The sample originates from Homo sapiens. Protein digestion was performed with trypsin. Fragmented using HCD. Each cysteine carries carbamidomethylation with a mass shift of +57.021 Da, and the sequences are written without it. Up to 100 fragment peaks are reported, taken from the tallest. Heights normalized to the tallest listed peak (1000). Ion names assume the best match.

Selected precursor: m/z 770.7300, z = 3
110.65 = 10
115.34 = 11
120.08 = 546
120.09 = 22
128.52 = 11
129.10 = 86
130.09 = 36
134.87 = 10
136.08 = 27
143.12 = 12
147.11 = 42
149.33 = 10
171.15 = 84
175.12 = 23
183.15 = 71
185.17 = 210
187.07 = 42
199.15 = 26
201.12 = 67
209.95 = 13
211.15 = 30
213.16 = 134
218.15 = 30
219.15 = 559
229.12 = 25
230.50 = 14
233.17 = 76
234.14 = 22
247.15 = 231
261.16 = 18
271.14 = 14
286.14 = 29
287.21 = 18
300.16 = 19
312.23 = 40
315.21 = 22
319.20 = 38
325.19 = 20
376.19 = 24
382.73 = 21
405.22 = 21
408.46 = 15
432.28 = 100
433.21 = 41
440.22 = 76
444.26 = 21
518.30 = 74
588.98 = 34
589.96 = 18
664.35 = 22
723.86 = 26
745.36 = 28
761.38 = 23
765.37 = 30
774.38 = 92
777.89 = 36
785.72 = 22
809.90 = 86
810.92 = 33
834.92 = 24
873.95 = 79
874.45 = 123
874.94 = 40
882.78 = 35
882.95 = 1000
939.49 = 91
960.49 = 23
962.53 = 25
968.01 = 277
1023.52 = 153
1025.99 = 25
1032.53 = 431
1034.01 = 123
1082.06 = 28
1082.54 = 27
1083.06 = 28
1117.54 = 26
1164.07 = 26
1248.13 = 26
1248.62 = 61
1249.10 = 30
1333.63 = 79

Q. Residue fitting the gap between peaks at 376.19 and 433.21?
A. Difference 57.02, in line with glycine (G) (residue mass 57.02).

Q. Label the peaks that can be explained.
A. 147.11 y1; 218.15 y2; 319.20 y3; 432.28 y4; 777.89 y13²⁺; 882.95 y15²⁺; 939.49 y16²⁺; 968.01 y17²⁺; 1032.53 y18²⁺; 1082.06 y19²⁺; 247.15 b2; 376.19 b3; 433.21 b4; 1082.54 b19²⁺; 129.10 y1-H2O; 130.09 y1-NH3; 201.12 y2-NH3; 873.95 y15-H2O²⁺; 1023.52 y18-H2O²⁺; 219.15 a2; 405.22 a4; 183.15 internal LP-CO; 187.07 internal EG; 211.15 internal LP; 229.12 internal VE; 286.14 internal VEG; 300.16 internal EGL; 325.19 internal PIN; 440.22 internal PIND; 120.08 immonium F; 874.45 y15-H2O²⁺ 13C

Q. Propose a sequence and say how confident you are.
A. FVEGLPINDFSREKMDLTAK
Match probability: 99%

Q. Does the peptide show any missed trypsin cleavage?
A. 2; cleavage was missed after R12 and K14.

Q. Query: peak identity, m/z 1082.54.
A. The signal at m/z 1082.54 is annotated b19²⁺: the first 19 residues (FVEGLPINDFSREKMDLTA), charge 2+.

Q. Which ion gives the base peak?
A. m/z 882.95 is labelled y15²⁺, which refers to the last 15 residues (PINDFSREKMDLTAK), charge 2+.